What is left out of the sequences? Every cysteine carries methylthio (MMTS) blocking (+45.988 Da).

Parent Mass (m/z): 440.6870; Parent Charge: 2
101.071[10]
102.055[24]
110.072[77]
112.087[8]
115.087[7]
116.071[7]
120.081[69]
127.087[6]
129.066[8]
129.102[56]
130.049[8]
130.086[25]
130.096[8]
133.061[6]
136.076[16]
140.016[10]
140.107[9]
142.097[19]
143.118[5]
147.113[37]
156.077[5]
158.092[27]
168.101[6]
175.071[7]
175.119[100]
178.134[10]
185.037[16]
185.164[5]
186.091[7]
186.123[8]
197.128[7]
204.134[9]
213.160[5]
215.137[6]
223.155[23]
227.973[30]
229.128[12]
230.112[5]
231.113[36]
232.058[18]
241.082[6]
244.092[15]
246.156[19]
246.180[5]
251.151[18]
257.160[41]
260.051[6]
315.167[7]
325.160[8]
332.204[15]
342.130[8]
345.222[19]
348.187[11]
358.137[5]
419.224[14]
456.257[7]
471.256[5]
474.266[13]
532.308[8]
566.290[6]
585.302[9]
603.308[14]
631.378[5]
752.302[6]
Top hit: QCEEVAR
Estimated confidence: high
Monoisotopic mass: 879.3579 Da | Bond coverage: 6 of 6 | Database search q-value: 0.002 | Taxon: Homo sapiens | Residues whose order the peaks leave open: none
Peaks accounted for:
| m/z | ion |
|---|---|
| 101.071 | a1 |
| 102.055 | imm E |
| 112.087 | imm R-NH3 |
| 158.092 | y1-NH3 |
| 175.119 | y1 |
| 229.128 | y2-NH3 |
| 246.156 | y2 |
| 260.051 | b2-H2O |
| 345.222 | y3 |
| 456.257 | y4-H2O |
| 474.266 | y4 |
| 585.302 | y5-H2O |
| 603.308 | y5 |
| 752.302 | y6 |

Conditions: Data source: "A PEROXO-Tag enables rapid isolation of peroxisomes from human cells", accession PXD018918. The analysed material came from Homo sapiens. Sample conditions: strain: HEK293T; material: whole-cell lysate; extract: none (whole-cell digest); pool: Control-PEROXO and HA-PEROXO cells combined, high pH fractionated. The digesting enzyme was trypsin. Analysis was carried out on Q Exactive HF-X.